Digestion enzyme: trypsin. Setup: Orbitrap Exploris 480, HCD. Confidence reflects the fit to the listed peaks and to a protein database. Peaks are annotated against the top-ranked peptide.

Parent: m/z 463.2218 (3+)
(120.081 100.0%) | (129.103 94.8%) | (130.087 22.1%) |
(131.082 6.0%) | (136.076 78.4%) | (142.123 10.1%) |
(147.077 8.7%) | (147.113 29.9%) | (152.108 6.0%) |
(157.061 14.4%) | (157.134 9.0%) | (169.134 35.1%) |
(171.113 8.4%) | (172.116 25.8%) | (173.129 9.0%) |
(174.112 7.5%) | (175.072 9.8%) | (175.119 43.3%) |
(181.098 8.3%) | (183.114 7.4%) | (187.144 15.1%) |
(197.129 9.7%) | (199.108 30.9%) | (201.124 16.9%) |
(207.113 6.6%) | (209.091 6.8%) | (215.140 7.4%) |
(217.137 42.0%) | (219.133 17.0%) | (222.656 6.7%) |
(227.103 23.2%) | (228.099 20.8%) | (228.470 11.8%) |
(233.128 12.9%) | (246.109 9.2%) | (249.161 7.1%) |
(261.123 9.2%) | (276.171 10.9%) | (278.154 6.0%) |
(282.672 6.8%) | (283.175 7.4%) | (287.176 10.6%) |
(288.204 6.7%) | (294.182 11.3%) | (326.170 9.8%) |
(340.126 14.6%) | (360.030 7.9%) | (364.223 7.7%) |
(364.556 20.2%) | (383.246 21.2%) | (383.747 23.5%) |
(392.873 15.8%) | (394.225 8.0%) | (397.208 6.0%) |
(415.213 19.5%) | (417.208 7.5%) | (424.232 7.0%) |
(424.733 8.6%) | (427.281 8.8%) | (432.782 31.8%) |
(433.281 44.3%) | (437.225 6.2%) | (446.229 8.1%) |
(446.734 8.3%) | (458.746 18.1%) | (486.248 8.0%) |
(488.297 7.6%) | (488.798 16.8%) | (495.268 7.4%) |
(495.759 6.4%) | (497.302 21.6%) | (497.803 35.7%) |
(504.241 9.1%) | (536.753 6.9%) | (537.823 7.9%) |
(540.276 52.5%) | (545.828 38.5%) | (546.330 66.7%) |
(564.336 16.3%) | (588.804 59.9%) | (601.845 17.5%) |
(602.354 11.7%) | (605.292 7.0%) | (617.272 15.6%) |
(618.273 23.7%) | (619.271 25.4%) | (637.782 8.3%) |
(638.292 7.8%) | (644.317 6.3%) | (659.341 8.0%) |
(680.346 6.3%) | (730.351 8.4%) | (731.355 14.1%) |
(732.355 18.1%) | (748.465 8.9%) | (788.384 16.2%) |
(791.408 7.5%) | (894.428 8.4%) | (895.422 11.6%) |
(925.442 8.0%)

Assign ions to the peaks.
147.113 is y1 +K, 294.182 is y2 +F, 659.341 is y5 +TYT, 788.384 is y6 +E, 925.442 is y7 +H, 637.782 is y10^2 +SDF, 201.124 is b2 +IS, 129.103 is y1-H2O, 130.087 is y1-NH3, 276.171 is y2-H2O, 183.114 is b2-H2O, 173.129 is a2, 120.081 is Imm-F, 136.076 is Imm-Y

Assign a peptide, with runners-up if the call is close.
#1 ISDFHETYTFK, 0.99

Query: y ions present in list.
y1, y2, y5, y6, y7 and y10.